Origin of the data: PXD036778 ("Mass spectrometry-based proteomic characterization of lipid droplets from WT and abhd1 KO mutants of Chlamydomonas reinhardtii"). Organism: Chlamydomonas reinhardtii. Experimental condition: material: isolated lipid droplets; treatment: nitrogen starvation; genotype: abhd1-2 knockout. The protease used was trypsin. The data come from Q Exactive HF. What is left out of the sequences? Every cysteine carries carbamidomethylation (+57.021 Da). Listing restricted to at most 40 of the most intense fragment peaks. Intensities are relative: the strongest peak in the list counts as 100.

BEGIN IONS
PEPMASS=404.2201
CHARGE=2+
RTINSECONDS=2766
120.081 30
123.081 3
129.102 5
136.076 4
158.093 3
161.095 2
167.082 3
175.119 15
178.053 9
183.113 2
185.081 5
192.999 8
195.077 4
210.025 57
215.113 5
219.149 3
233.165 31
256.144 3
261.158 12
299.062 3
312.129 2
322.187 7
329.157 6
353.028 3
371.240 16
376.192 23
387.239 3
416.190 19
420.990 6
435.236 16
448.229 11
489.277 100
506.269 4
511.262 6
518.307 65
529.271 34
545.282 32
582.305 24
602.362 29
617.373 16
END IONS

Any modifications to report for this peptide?
Yes. Mods: acetylation on the N-terminus.

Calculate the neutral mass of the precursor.
With 1.00728 as the proton mass, (m/z − 1.00728) × 2 = 806.426 Da.

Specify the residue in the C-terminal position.
The residue is arginine (R).

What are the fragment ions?
136.076  Y immonium
158.093  y1-NH3
175.119  y1
215.113  y2-NH3
376.192  b3
489.277  b4
602.362  y6

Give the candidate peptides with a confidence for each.
[Acetyl]-YLGISGR, 90%

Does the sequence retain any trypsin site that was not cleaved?
None present.

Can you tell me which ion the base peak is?
m/z 489.277 is due to b4, that is, the first 4 residues (YLGI), charge 1+.

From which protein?
Uncharacterized 11.4 kDa protein in trnR-chlB intergenic region (P37825), residues 2 to 8.

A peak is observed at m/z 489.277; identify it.
For m/z 489.277, the assignment is b4: the first 4 residues (YLGI), charge 1+.